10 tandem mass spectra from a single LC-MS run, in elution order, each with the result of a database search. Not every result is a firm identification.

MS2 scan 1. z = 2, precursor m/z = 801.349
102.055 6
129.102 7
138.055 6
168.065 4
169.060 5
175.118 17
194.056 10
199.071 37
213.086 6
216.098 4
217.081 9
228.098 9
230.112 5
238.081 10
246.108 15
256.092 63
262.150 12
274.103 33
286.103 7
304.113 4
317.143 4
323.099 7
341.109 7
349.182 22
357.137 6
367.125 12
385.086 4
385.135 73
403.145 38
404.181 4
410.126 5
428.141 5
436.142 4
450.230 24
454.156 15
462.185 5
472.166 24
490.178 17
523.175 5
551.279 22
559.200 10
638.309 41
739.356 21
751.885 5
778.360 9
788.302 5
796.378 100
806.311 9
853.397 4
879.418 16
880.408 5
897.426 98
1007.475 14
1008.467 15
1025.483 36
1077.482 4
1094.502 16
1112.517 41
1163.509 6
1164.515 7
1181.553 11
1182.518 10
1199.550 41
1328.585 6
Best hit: [Formyl]-TGSESSQTGTSTTSSR
Conf.: 0.90
Matched peaks: 102.055 [a_1], 169.060 [b_2-H2O], 175.118 [y_1], 199.071 [int. SE-H2O], 216.098 [int. SQ], 217.081 [int. SE], 230.112 [int. QT], 246.108 [a_3], 256.092 [b_3-H2O], 262.150 [y_2], 274.103 [b_3], 286.103 [int. SES-H2O], 304.113 [int. SES], 317.143 [int. SQT], 349.182 [y_3], 385.135 [b_4-H2O], 403.145 [b_4], 450.230 [y_4], 462.185 [a_5], 472.166 [b_5-H2O], 490.178 [b_5], 551.279 [y_5], 559.200 [b_6-H2O], 638.309 [y_6], 739.356 [y_7], 788.302 [b_8-H2O], 796.378 [y_8], 806.311 [b_8], 879.418 [y_9-H2O], 897.426 [y_9], 1007.475 [y_10-H2O], 1025.483 [y_10], 1094.502 [y_11-H2O], 1112.517 [y_11], 1182.518 [y_12-NH3], 1199.550 [y_12], 1328.585 [y_13]

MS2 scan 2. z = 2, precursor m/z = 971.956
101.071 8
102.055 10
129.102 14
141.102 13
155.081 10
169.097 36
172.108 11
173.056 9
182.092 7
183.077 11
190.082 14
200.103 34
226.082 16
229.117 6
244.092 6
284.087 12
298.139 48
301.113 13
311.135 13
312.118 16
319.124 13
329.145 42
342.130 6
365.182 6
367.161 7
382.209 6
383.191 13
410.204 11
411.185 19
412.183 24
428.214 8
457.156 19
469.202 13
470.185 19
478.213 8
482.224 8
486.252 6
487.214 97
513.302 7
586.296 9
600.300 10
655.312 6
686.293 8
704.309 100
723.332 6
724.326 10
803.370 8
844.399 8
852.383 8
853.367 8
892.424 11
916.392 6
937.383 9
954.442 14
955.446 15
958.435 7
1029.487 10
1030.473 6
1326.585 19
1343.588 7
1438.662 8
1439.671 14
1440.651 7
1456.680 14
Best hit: QAEVANQETKEDLPAENG
Conf.: 0.90
Matched peaks: 101.071 [a_1], 102.055 [immonium E], 141.102 [int. PA-CO], 169.097 [int. PA], 172.108 [a_2], 173.056 [y_2-NH3], 182.092 [b_2-H2O], 183.077 [b_2-NH3], 190.082 [y_2], 200.103 [b_2], 226.082 [int. EN-H2O], 229.117 [int. EV], 244.092 [int. EN], 298.139 [int. PAE], 301.113 [y_3-H2O], 311.135 [b_3-H2O], 312.118 [b_3-NH3], 319.124 [y_3], 329.145 [b_3], 410.204 [b_4-H2O], 411.185 [b_4-NH3], 412.183 [int. PAEN], 428.214 [b_4], 469.202 [y_5-H2O], 470.185 [y_5-NH3], 482.224 [b_5-NH3], 486.252 [int. KEDL], 487.214 [y_5], 600.300 [y_6], 724.326 [b_7-NH3], 852.383 [b_8-H2O], 853.367 [b_8-NH3], 954.442 [y_9-H2O], 955.446 [y_9-H2O 13C], 1326.585 [b_12-NH3], 1439.671 [b_13-NH3], 1456.680 [b_13]

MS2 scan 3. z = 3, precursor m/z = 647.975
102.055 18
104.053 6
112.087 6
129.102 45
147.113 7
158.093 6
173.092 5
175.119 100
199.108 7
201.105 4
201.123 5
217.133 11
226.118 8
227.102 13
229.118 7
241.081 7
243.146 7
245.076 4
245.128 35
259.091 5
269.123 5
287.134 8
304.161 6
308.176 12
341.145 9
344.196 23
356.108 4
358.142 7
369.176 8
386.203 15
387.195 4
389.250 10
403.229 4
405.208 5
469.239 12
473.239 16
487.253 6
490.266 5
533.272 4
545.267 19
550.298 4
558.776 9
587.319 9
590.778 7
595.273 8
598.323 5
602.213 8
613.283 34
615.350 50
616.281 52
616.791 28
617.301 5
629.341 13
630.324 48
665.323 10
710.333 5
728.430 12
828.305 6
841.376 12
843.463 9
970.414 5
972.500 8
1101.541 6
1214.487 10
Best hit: [Formyl]-ETKPEPMEEDLPENKK
Conf.: 0.80
Alternative assignments: ET[Formyl]KPEPMEEDLPENKK (0.05)
The fragments leave the site open.
Matched peaks, assuming the first: 102.055 [immonium E], 104.053 [immonium M], 129.102 [y_1-H2O], 147.113 [y_1], 241.081 [b_2-H2O], 259.091 [b_2], 308.176 [y_5++], 341.145 [int. PEN], 358.142 [int. EPM], 369.176 [b_3-H2O], 389.250 [y_3], 469.239 [int. PENK], 595.273 [b_5-H2O], 598.323 [y_5-NH3], 602.213 [int. PMEED], 613.283 [b_5], 615.350 [y_5], 616.791 [y_10++], 665.323 [y_11++], 710.333 [b_6], 728.430 [y_6], 841.376 [b_7], 843.463 [y_7], 970.414 [b_8], 972.500 [y_8], 1101.541 [y_9], 1214.487 [b_10]

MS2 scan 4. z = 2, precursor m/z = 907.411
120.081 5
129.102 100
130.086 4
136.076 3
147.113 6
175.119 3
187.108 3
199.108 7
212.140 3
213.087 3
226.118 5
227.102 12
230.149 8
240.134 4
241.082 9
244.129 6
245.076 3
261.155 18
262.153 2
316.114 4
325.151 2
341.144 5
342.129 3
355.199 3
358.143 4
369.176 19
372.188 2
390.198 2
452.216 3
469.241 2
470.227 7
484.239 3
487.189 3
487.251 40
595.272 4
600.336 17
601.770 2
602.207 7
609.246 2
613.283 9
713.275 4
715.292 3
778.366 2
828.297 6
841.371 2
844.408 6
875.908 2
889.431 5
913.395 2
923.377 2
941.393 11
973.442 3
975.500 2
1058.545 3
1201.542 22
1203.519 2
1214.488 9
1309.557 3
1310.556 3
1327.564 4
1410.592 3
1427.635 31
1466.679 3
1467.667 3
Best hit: [Formyl]-ETKPEPMEEDLPENK
Conf.: 0.80
Alternative assignments: ET[Formyl]KPEPMEEDLPENK (0.10)
The fragments leave the site open.
Matched peaks, assuming the first: 129.102 [y_1-H2O], 130.086 [y_1-NH3], 147.113 [y_1], 199.108 [int. PE-CO], 212.140 [int. TK-H2O], 227.102 [int. PE], 230.149 [int. TK], 241.082 [b_2-H2O], 244.129 [y_2-NH3], 245.076 [int. ED], 261.155 [y_2], 341.144 [int. PEN], 355.199 [int. KPE], 358.143 [int. EPM], 369.176 [b_3-H2O], 372.188 [y_3-H2O], 390.198 [y_3], 469.241 [y_4-H2O], 470.227 [y_4-NH3], 484.239 [b_4], 487.189 [int. EPME], 487.251 [y_4], 595.272 [b_5-H2O], 600.336 [y_5], 613.283 [b_5], 715.292 [int. PMEEDL], 778.366 [y_13++], 841.371 [b_7], 844.408 [y_7], 973.442 [y_8], 1201.542 [y_10], 1214.488 [b_10], 1309.557 [b_11-H2O], 1310.556 [b_11-NH3], 1327.564 [b_11], 1427.635 [y_12]

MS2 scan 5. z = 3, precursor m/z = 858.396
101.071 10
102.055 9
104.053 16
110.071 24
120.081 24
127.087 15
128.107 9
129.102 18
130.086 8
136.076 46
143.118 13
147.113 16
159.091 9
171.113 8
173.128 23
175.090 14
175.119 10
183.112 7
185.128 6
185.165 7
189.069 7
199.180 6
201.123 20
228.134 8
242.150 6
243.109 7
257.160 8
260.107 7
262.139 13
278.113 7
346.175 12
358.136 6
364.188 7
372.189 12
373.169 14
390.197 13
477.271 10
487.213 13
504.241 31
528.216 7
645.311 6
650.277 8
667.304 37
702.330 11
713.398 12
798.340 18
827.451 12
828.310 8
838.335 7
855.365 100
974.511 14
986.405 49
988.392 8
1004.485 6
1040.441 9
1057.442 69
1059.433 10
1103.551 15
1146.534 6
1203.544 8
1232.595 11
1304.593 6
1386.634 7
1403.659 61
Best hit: none found

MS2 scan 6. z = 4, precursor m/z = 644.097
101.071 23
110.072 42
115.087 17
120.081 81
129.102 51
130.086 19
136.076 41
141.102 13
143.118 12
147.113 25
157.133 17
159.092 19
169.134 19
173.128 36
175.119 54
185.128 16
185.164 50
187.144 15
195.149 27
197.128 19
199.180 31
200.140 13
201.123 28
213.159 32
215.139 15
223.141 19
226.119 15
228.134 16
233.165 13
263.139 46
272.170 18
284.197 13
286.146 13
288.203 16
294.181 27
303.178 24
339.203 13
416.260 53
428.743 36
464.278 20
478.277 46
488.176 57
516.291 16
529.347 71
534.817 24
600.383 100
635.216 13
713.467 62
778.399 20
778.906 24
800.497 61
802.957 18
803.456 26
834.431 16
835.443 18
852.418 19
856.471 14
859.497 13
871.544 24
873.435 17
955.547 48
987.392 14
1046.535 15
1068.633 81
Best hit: IGLIHGHQVIPW[Dioxidation]GDM[Oxidation]ASLALLQR
Conf.: 0.85
Matched peaks: 101.071 [immonium Q], 110.072 [immonium H], 143.118 [a_2], 157.133 [int. LA-CO], 159.092 [immonium W], 173.128 [int. SL-CO], 175.119 [y_1], 185.128 [int. LA], 185.164 [int. VI-CO], 200.140 [int. QV-CO], 201.123 [int. SL], 213.159 [int. VI], 228.134 [int. QV], 284.197 [b_3], 303.178 [y_2], 416.260 [y_3], 428.743 [b_8++], 478.277 [b_9++], 488.176 [int. PW[Dioxidation]GD], 529.347 [y_4], 534.817 [b_10++], 600.383 [y_5], 635.216 [int. PW[Dioxidation]GDM[Oxidation]], 713.467 [y_6], 778.399 [b_14++], 778.906 [b_14++ 13C], 800.497 [y_7], 856.471 [b_8], 871.544 [y_8], 955.547 [b_9], 1068.633 [b_10]

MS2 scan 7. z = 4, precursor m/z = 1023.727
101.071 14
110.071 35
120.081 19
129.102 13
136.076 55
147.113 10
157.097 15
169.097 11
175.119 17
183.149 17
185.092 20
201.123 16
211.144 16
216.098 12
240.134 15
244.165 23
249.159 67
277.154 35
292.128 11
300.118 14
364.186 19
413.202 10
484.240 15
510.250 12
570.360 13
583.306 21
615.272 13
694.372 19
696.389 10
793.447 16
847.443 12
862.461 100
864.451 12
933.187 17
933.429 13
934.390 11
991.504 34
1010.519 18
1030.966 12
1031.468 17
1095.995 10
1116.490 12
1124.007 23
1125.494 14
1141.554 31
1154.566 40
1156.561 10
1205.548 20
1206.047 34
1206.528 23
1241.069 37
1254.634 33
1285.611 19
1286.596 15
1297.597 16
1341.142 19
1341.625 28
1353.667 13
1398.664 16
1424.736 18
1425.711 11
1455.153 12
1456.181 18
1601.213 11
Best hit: LYSPSSQQYQDISIAYGEHLMQEHMYEPAGLMFAR with an M+1 precursor
Conf.: 0.80
Matched peaks: 101.071 [immonium Q], 110.071 [immonium H], 120.081 [immonium F], 136.076 [immonium Y], 157.097 [int. SP-CO], 169.097 [int. PA], 175.119 [y_1], 185.092 [int. SP], 201.123 [int. IS], 216.098 [int. SQ], 249.159 [a_2], 277.154 [b_2], 292.128 [int. QY], 364.186 [b_3], 510.250 [int. HLMQ], 694.372 [y_6], 862.461 [y_8], 991.504 [y_9], 1030.966 [y_17++], 1031.468 [y_17++ 13C], 1124.007 [y_19++], 1154.566 [y_10], 1205.548 [y_20++], 1206.047 [y_20++ 13C], 1241.069 [y_21++], 1285.611 [y_11], 1297.597 [y_22++], 1341.142 [y_23++], 1455.153 [y_25++]

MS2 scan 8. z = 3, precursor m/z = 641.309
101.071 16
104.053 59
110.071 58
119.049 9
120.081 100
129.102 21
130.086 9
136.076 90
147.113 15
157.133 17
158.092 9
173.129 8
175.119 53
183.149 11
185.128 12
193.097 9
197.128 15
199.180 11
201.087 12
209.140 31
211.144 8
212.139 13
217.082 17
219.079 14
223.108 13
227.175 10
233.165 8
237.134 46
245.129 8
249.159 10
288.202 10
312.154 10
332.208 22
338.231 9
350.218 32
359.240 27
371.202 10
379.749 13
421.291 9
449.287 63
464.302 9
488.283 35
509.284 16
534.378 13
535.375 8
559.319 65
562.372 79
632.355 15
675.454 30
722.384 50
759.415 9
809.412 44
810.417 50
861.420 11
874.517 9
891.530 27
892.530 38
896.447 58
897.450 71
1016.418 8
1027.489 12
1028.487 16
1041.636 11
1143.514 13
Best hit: [Formyl]-FC[Carbamidomethyl]ADHPFLFFIQHSK
Conf.: 0.25
Alternative assignments: AEELQATYERENEAIR (0.20)
Another sequence also explains some of the peaks.
Matched peaks, assuming the first: 101.071 [immonium Q], 110.071 [immonium H], 120.081 [immonium F], 129.102 [y_1-H2O], 130.086 [y_1-NH3], 147.113 [y_1], 371.202 [y_3], 632.355 [y_10++], 759.415 [y_6], 1016.418 [b_8]

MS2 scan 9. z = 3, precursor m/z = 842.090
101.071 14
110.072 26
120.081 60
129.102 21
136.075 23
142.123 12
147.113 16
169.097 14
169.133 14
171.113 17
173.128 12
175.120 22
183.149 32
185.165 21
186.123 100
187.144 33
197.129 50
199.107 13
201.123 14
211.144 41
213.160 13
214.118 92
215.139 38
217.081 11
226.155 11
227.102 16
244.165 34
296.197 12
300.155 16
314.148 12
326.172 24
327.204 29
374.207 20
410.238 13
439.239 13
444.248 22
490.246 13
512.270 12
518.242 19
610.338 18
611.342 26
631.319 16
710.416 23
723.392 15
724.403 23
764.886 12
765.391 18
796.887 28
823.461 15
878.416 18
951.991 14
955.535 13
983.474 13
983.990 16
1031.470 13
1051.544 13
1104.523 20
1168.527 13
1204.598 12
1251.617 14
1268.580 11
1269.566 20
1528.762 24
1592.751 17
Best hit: NVITEPIYPEVVHMFAVNM[Oxidation]FR with an M+2 precursor
Conf.: 0.45
Alternative assignments: NVITEPIYPEVVHM[Oxidation]FAVNMFR with an M+2 precursor (0.45)
The fragments leave the site open.
Matched peaks, assuming the first: 110.072 [immonium H], 120.081 [immonium F], 136.075 [immonium Y], 175.120 [y_1], 186.123 [a_2], 214.118 [b_2], 327.204 [b_3], 374.207 [int. PIY], 410.238 [b_4-H2O], 764.886 [y_13-CH4SO++], 765.391 [y_13-CH4SO++ 13C], 796.887 [y_13++], 878.416 [y_14++], 983.474 [y_16++], 1031.470 [y_8], 1168.527 [y_9], 1204.598 [y_20++], 1528.762 [y_13-CH4SO], 1592.751 [y_13]

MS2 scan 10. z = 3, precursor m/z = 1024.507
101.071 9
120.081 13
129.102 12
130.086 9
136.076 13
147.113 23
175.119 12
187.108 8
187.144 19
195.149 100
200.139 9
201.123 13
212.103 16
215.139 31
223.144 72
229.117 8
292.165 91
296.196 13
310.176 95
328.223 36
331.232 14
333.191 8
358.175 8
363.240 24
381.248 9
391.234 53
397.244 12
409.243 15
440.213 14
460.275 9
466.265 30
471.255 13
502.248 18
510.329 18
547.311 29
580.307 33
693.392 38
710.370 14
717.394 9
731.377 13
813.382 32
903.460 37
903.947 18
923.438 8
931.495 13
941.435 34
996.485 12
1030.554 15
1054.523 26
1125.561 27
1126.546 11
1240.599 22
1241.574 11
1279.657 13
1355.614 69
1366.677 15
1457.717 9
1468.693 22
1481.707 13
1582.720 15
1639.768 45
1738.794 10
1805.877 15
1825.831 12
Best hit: PKKGLVFEISSDDGFQIC[Carbamidomethyl]AESIEDAWK with an M+2 precursor
Conf.: 0.20
Alternative assignments: KSHALQQ[Deamidated]ALTAAASMGHSSVVQC[Carbamidomethyl]LLGM[Oxidation]EK with an M+1 precursor (0.15); KSHALQQALTAAASMGHSSVVQC[Carbamidomethyl]LLGM[Oxidation]EK with an M+2 precursor (0.10); KSHALQ[Deamidated]QALTAAASMGHSSVVQC[Carbamidomethyl]LLGM[Oxidation]EK with an M+1 precursor (0.10)
Matched peaks, assuming the first: 101.071 [immonium Q], 120.081 [immonium F], 129.102 [y_1-H2O], 130.086 [y_1-NH3], 147.113 [y_1], 333.191 [y_2], 931.495 [b_17++]

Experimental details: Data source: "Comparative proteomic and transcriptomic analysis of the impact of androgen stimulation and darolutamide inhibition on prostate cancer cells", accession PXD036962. Taxonomy: Homo sapiens. Sample conditions: strain: VCaP; material: prostate cancer cell line. Protease: trypsin. The measurements used Q Exactive Plus as the mass spectrometer and HCD for fragmentation.